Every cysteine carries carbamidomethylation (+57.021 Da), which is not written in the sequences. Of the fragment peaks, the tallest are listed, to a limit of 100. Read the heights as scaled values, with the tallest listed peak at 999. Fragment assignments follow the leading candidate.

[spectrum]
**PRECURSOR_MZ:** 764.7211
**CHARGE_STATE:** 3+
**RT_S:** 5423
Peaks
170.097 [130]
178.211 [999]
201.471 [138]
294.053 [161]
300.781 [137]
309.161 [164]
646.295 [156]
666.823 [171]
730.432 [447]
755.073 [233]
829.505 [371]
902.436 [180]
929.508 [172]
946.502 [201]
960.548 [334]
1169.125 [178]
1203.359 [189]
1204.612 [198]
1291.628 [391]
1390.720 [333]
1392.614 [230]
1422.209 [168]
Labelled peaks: y6 730.432 | y7 829.505 | y8 960.548 | y10 1204.612 | y11 1291.628 | y12 1390.720 | b8 902.436
Assignment: ATMDAGK[+114.0429]LVSDEMVVELIEK
ID confidence: strong, 90%
Competing matches: nothing close
Modifications: a diglycine remnant of ubiquitin on K7
Formula: C97H166N24O35S2
Error: +1.1 ppm
Intensity explained: 40%
Protein match: Adenylate kinase 2, mitochondrial (AK2, P54819)
Position in protein: 66-85
Precursor neutral mass: 2291.141 Da
Order not shown by the fragments: A1-L8, D11-E12, V15-K20

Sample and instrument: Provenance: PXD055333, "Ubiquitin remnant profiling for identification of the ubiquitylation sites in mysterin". Biological source: Homo sapiens. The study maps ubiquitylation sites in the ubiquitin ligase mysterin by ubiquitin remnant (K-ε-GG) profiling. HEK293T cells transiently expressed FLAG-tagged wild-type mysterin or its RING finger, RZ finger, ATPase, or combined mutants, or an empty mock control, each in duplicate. Recorded for this sample: strain: HEK293T; material: cells; genotype: mysterin RZ finger mutant (H4509A) overexpression; extract: K-ε-GG ubiquitin remnant peptide enrichment. Peptides were generated by digestion with trypsin. Fragmentation: HCD; instrument: Orbitrap Fusion Lumos.